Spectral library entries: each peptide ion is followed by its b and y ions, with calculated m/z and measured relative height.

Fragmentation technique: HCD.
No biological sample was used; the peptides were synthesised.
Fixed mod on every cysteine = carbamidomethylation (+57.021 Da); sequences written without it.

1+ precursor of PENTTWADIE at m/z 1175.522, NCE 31
• 227.103, 45 <b(2)>
• 341.146, 100 <b(3)>
• 442.193, 70 <b(4)>
• 543.241, 41 <b(5)>
• 633.288, 10 <y(5)>
• 729.320, 34 <b(6)>
• 800.357, 16 <b(7)>
• 915.384, 79 <b(8)>
• 1028.468, 10 <b(9)>

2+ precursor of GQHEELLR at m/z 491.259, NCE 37
• 175.119, 57 <y(1)>
• 186.087, 8 <b(2)>
• 288.203, 11 <y(2)>
• 323.146, 12 <b(3)>
• 398.719, 68 <y(6)++>
• 401.287, 19 <y(3)>
• 452.189, 2 <b(4)>
• 530.330, 54 <y(4)>
• 581.231, 3 <b(5)>
• 659.372, 100 <y(5)>
• 796.431, 53 <y(6)>

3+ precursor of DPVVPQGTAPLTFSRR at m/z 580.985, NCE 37
• 175.119, 22 <y(1)>
• 213.087, 23 <b(2)>
• 312.155, 51 <b(3)>
• 411.224, 9 <b(4)>
• 438.756, 4 <y(7)++>
• 553.309, 12 <y(10)++>
• 565.320, 3 <y(4)>
• 617.339, 12 <y(11)++>
• 665.865, 100 <y(12)++>
• 666.368, 86 <y(5)>
• 715.399, 14 <y(13)++>
• 794.404, 3 <b(8)>
• 876.505, 8 <y(7)>
• 1105.611, 3 <y(10)>

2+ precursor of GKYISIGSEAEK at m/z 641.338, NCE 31
• 147.113, 17 <y(1)>
• 186.124, 76 <b(2)>
• 276.155, 5 <y(2)>
• 347.193, 12 <y(3)>
• 349.187, 44 <b(3)>
• 462.271, 23 <b(4)>
• 476.235, 4 <y(4)>
• 549.303, 6 <b(5)>
• 563.267, 6 <y(5)>
• 612.827, 6 <y(11)++>
• 620.289, 46 <y(6)>
• 662.387, 5 <b(6)>
• 719.409, 2 <b(7)>
• 733.373, 29 <y(7)>
• 820.405, 100 <y(8)>
• 933.489, 56 <y(9)>
• 935.483, 2 <b(9)>
• 1006.520, 2 <b(10)>
• 1096.552, 71 <y(10)>
• 1135.563, 4 <b(11)>

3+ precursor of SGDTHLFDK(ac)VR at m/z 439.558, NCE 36
• 145.061, 15 <b(2)>
• 175.119, 22 <y(1)>
• 260.088, 1 <b(3)>
• 274.187, 8 <y(2)>
• 444.293, 43 <y(3)>
• 478.769, 16 <y(7)++>
• 498.194, 5 <b(5)>
• 529.293, 4 <y(8)++>
• 559.320, 32 <y(4)>
• 586.807, 2 <y(9)++>
• 611.278, 2 <b(6)>
• 615.317, 3 <y(10)++>
• 706.388, 100 <y(5)>
• 819.472, 88 <y(6)>
• 956.531, 8 <y(7)>

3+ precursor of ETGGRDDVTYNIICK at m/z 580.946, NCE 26
• 147.113, 8 <y(1)>
• 231.098, 7 <b(2)>
• 307.143, 44 <y(2)>
• 324.181, 1 <y(5)++>
• 366.151, 2 <b(7)++>
• 405.713, 15 <y(6)++>
• 415.686, 2 <b(8)++>
• 420.228, 58 <y(3)>
• 456.236, 8 <y(7)++>
• 466.209, 4 <b(9)++>
• 533.312, 36 <y(4)>
• 604.763, 4 <b(11)++>
• 647.354, 100 <y(5)>
• 661.305, 3 <b(12)++>
• 727.359, 3 <y(12)++>
• 731.295, 8 <b(7)>
• 755.870, 71 <y(13)++>
• 806.393, 19 <y(14)++>
• 810.418, 75 <y(6)>
• 830.364, 16 <b(8)>
• 911.466, 47 <y(7)>
• 931.412, 13 <b(9)>
• 1010.534, 3 <y(8)>
• 1094.475, 1 <b(10)>
• 1208.518, 3 <b(11)>

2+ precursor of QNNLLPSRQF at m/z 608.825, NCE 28
• 166.086, 1 <y(1)>
• 243.109, 7 <b(2)>
• 317.669, 2 <y(5)++>
• 357.152, 7 <b(3)>
• 450.246, 1 <y(3)>
• 470.236, 12 <b(4)>
• 526.286, 2 <b(9)++>
• 537.278, 2 <y(4)>
• 583.320, 6 <b(5)>
• 634.331, 100 <y(5)>
• 747.415, 22 <y(6)>
• 860.499, 6 <y(7)>
• 974.542, 8 <y(8)>
• 1088.585, 1 <y(9)>